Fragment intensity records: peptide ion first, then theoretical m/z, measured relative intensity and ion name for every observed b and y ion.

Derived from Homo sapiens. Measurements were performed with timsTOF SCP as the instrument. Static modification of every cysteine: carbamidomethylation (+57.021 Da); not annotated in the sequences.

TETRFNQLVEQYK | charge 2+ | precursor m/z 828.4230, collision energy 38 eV
310.176; 37.4 y2
438.235; 60.1 y3
488.246; 46.6 b4
567.277; 100.0 y4
635.315; 38.6 b5
749.358; 60.1 b6
779.430; 54.0 y6
877.416; 82.8 b7
990.500; 35.6 b8
1089.569; 33.1 b9
1218.611; 30.1 b10
1346.670; 14.7 b11

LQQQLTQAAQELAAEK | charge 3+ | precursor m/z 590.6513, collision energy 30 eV
394.711; 54.1 y7++
418.230; 79.4 y4
498.267; 82.2 b4
531.314; 100.0 y5
611.351; 54.8 b5
660.356; 14.4 y6
788.415; 46.6 y7
859.452; 45.2 y8
930.489; 43.1 y9

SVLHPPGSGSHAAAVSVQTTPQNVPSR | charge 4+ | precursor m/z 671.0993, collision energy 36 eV
359.204; 48.8 y3
399.217; 47.3 y7++
437.251; 62.0 b4
458.272; 36.4 y4
528.765; 53.9 b11++
534.303; 62.8 b5
564.283; 60.4 b12++
564.294; 44.2 y10++
572.315; 33.7 y5
599.802; 43.4 b13++
635.320; 39.1 b14++
657.344; 33.7 y12++
684.855; 41.1 b15++
700.374; 34.1 y6
728.371; 59.7 b16++
797.426; 100.0 y7
841.934; 19.4 b18++
898.474; 23.6 y8
999.522; 10.1 y9
1127.559; 9.7 b12